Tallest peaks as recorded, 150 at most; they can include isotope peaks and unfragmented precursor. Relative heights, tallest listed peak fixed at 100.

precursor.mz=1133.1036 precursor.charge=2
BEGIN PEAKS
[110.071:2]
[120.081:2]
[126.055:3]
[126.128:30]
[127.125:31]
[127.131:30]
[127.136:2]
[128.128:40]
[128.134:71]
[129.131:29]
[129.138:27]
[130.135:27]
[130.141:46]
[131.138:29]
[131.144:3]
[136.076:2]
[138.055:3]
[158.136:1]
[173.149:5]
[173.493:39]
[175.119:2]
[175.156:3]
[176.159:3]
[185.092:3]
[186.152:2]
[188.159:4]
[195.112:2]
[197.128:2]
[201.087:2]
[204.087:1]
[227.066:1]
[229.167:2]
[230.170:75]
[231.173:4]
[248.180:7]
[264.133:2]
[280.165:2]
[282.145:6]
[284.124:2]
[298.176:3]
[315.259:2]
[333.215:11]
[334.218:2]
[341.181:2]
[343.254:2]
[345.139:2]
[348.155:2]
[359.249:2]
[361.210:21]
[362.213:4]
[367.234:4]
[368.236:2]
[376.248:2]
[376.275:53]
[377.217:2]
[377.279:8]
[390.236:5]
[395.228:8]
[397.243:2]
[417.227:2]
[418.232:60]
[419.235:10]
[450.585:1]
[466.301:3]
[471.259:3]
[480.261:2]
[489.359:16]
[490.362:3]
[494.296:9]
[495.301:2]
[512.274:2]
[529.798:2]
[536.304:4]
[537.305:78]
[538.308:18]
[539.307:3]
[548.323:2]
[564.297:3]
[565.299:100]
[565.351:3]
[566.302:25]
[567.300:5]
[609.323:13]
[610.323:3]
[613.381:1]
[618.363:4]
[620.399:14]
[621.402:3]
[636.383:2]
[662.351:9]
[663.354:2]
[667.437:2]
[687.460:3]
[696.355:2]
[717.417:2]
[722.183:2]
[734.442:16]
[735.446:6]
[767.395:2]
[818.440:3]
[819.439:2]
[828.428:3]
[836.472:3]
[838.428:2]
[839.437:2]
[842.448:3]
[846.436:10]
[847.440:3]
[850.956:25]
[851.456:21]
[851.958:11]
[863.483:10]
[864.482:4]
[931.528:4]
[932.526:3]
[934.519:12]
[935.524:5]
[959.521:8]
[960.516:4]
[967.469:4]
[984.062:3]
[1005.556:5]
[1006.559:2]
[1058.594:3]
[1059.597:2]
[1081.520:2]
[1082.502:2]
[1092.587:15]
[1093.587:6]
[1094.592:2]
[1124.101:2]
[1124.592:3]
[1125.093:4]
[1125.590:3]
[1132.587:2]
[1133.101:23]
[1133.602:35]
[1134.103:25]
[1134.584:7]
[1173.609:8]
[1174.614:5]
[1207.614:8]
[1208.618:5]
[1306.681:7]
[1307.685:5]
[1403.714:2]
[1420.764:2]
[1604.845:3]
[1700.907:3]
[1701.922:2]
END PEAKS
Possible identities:
- [TMT6plex]-MGFPPSIVDSAAENMIK[TMT6plex]: 99%
Formula: C95[13C]8H167N21[15N]2O29S2 | Calculated mass: 2264.1951 Da | Mass error: -1.1 ppm | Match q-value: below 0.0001 | Residues whose order the peaks leave open: P5-S6
Fragment matches: 120.081 imm. F, 126.128 reporter, 127.125 reporter, 127.131 reporter, 127.136 reporter, 128.128 reporter, 128.134 reporter, 129.131 reporter, 129.138 reporter, 130.135 reporter, 130.141 reporter, 131.138 reporter, 131.144 reporter, 185.092 PS internal, 195.112 PP internal, 201.087 AE internal, 230.170 whole tag, 231.173 whole tag isotope, 264.133 PPS-H2O internal, 280.165 PSI-H2O internal, 282.145 PPS internal, 298.176 PSI internal, 333.215 a1, 334.218 a1 isotope, 345.139 DSAA internal, 359.249 y1-NH3, 361.210 b1, 362.213 b1 isotope, 376.275 y1, 377.279 y1 isotope, 390.236 a2, 395.228 PPSI internal, 397.243 PSIV internal, 418.232 b2, 419.235 b2 isotope, 489.359 y2, 490.362 y2 isotope, 494.296 PPSIV internal, 495.301 PPSIV internal isotope, 512.274 PSIVD internal, 537.305 a3, 538.308 a3 isotope, 539.307 a3 2nd isotope, 565.299 b3, 566.302 b3 isotope, 567.300 b3 2nd isotope, 609.323 PPSIVD internal, 610.323 PPSIVD internal isotope, 620.399 y3, 621.402 y3 isotope, 662.351 b4, 663.354 b4 isotope, 717.417 y4-NH3, 734.442 y4, 735.446 y4 isotope, 818.440 a6, 819.439 a6 isotope, 828.428 b6-H2O, 842.448 y14-NH3^2+, 846.436 b6, 847.440 b6 isotope, 850.956 y14^2+, 851.456 y14^2+ isotope, 851.958 y14^2+ 2nd isotope, 863.483 y5, 864.482 y5 isotope, 931.528 a7, 932.526 a7 isotope, 934.519 y6, 935.524 y6 isotope, 959.521 b7, 960.516 b7 isotope, 1005.556 y7, 1006.559 y7 isotope, 1058.594 b8, 1059.597 b8 isotope, 1092.587 y8, 1093.587 y8 isotope, 1094.592 y8 2nd isotope, 1124.101 parent-H2O^2+, 1133.101 parent^2+, 1133.602 parent^2+ isotope, 1134.103 parent^2+ 2nd isotope, 1173.609 b9, 1174.614 b9 isotope, 1207.614 y9, 1208.618 y9 isotope, 1306.681 y10, 1307.685 y10 isotope, 1700.907 y14, 1701.922 y14 isotope

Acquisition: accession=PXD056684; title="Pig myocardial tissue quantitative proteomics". The origin of the sample is Sus scrofa domesticus. Digestion enzyme: trypsin. Instrument: Orbitrap Fusion; fragmentation: HCD.